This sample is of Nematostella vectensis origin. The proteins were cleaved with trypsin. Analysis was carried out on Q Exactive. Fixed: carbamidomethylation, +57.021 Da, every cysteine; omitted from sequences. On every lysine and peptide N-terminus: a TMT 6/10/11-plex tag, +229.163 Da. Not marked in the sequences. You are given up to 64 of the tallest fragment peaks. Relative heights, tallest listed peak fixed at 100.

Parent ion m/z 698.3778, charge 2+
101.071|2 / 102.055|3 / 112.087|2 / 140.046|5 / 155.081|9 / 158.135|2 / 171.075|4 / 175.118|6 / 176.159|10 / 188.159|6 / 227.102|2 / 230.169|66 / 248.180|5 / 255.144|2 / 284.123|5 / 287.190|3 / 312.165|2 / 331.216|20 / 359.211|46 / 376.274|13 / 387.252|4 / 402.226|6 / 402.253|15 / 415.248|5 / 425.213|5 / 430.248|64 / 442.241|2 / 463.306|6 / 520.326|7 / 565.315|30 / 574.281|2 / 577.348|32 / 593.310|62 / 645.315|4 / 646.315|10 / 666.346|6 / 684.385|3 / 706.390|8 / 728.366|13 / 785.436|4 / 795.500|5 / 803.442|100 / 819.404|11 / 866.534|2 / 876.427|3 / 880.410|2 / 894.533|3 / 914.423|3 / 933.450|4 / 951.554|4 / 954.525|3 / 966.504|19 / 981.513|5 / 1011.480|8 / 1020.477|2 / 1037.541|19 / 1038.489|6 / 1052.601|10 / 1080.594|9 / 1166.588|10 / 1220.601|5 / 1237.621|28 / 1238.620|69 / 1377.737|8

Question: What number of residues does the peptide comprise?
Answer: 9 residues in total.

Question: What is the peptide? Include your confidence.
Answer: {"EAYPEGGSK": "99%"}

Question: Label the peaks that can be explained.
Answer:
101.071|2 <unassigned> / 102.055|3 <imm E> / 112.087|2 <unassigned> / 140.046|5 <unassigned> / 155.081|9 <unassigned> / 158.135|2 <unassigned> / 171.075|4 <unassigned> / 175.118|6 <unassigned> / 176.159|10 <unassigned> / 188.159|6 <unassigned> / 227.102|2 <int PE> / 230.169|66 <whole tag> / 248.180|5 <unassigned> / 255.144|2 <unassigned> / 284.123|5 <int PEG> / 287.190|3 <unassigned> / 312.165|2 <unassigned> / 331.216|20 <a_1> / 359.211|46 <b_1> / 376.274|13 <y_1> / 387.252|4 <unassigned> / 402.226|6 <y_6²⁺> / 402.253|15 <a_2> / 415.248|5 <unassigned> / 425.213|5 <unassigned> / 430.248|64 <b_2> / 442.241|2 <unassigned> / 463.306|6 <y_2> / 520.326|7 <y_3> / 565.315|30 <a_3> / 574.281|2 <unassigned> / 577.348|32 <y_4> / 593.310|62 <b_3> / 645.315|4 <unassigned> / 646.315|10 <unassigned> / 666.346|6 <unassigned> / 684.385|3 <unassigned> / 706.390|8 <y_5> / 728.366|13 <unassigned> / 785.436|4 <y_6-H2O> / 795.500|5 <unassigned> / 803.442|100 <y_6> / 819.404|11 <b_5> / 866.534|2 <unassigned> / 876.427|3 <b_6> / 880.410|2 <unassigned> / 894.533|3 <unassigned> / 914.423|3 <unassigned> / 933.450|4 <b_7> / 951.554|4 <unassigned> / 954.525|3 <unassigned> / 966.504|19 <y_7> / 981.513|5 <unassigned> / 1011.480|8 <unassigned> / 1020.477|2 <b_8> / 1037.541|19 <y_8> / 1038.489|6 <unassigned> / 1052.601|10 <unassigned> / 1080.594|9 <unassigned> / 1166.588|10 <unassigned> / 1220.601|5 <unassigned> / 1237.621|28 <unassigned> / 1238.620|69 <unassigned> / 1377.737|8 <unassigned>

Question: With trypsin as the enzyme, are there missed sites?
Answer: No missed sites.